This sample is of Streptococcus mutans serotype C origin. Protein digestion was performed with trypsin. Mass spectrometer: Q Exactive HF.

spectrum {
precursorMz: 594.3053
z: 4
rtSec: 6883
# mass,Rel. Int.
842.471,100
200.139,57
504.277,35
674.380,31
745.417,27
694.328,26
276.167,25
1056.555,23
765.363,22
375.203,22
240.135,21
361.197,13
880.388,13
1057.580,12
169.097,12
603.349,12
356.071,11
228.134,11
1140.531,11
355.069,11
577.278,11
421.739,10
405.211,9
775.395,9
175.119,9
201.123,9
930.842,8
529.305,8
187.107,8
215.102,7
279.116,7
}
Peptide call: NIFMAAQSAADVVDVPAAVVETR (very high, 99%)
Modified residues: none; Precursor error: -3.3 ppm; Intensity explained: 74%; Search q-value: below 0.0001; Species: Streptococcus mutans; Neutral mass: 2373.192 Da; Stretches of unproven order: N1-I2, M4-A5, A6-V13, D14-V15
Identified fragments: 169.097 internal PA, 175.119 y1, 187.107 internal DV-CO, 200.139 a2, 215.102 internal DV, 228.134 b2, 240.135 internal PAA, 276.167 y2, 279.116 internal FM, 375.203 b3, 405.211 y3, 421.739 y8^2+, 504.277 y4, 577.278 b5, 603.349 y5, 674.380 y6, 745.417 y7, 842.471 y8, 1056.555 y10